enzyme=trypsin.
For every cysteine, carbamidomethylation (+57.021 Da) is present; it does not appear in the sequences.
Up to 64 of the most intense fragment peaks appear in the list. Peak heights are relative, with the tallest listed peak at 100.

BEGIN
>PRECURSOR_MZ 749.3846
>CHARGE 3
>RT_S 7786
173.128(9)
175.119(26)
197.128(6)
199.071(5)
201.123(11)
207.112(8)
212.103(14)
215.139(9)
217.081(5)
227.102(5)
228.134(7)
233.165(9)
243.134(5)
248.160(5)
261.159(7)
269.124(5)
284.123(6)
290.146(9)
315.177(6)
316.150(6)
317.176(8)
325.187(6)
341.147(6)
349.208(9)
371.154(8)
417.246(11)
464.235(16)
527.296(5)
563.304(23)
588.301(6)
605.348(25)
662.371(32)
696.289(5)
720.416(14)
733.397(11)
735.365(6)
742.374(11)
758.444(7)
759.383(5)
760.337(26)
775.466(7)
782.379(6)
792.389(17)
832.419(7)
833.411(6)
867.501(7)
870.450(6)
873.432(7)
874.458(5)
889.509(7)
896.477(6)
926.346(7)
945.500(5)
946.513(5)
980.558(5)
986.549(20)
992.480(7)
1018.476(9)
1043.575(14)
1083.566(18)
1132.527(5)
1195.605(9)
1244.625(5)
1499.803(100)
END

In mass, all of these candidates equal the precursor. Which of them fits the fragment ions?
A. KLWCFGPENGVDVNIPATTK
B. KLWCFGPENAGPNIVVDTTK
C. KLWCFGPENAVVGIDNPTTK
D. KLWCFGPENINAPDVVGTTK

Candidate B: KLWCFGPENAGPNIVVDTTK. Count of matched b and y ions: 7 for A, 14 for B, 8 for C and 7 for D.

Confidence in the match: probable
Fragment annotation: y2 (248.160), int. GPN (269.124), int. GPE (284.123), int. VDT (316.150), int. PNI (325.187), int. PEN (341.147), y3 (349.208), y4 (464.235), y5 (563.304), b4 (588.301), y6 (662.371), b5 (735.365), y7 (775.466), b6 (792.389), b15-H2O++ (833.411), y8 (889.509), y9 (986.549), b8 (1018.476), y10 (1043.575), b9 (1132.527)